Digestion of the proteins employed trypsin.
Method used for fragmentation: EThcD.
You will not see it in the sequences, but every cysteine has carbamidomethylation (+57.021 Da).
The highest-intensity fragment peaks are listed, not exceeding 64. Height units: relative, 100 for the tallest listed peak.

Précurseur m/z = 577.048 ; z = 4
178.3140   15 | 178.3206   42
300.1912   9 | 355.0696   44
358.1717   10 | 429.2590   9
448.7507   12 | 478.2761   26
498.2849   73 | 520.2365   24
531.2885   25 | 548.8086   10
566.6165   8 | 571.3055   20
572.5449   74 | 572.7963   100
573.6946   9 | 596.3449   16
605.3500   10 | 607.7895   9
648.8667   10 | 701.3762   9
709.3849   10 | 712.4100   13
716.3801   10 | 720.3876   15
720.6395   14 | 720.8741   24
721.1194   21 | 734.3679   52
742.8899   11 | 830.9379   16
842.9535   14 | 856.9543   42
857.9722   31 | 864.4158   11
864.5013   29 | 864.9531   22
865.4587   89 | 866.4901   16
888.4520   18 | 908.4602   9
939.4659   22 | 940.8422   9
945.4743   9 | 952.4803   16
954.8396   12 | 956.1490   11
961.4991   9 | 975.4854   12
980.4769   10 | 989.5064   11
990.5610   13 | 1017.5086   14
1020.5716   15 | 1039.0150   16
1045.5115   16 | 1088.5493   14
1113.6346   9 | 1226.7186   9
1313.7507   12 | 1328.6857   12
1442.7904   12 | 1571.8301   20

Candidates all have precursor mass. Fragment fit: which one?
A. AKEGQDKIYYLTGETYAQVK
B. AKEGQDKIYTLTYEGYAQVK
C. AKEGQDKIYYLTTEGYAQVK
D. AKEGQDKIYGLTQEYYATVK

A - AKEGQDKIYYLTGETYAQVK. For the b, y, c and z ions, the match counts are 13 for A, 10 for B, 11 for C and 7 for D.

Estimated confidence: near certain
What each peak is: 709.3849 -> y6 | 429.2590 -> z4 | 980.4769 -> z9 | 830.9379 -> z14++ | 888.4520 -> z15++ | 952.4803 -> z16++ | 1045.5115 -> z18++ | 566.6165 -> b15+++ | 531.2885 -> c5 | 742.8899 -> c13++ | 939.4659 -> c16++ | 1039.0150 -> c18++ | 1088.5493 -> c19++ | 572.5449 -> precursor-H2O++++ | 572.7963 -> precursor-NH3++++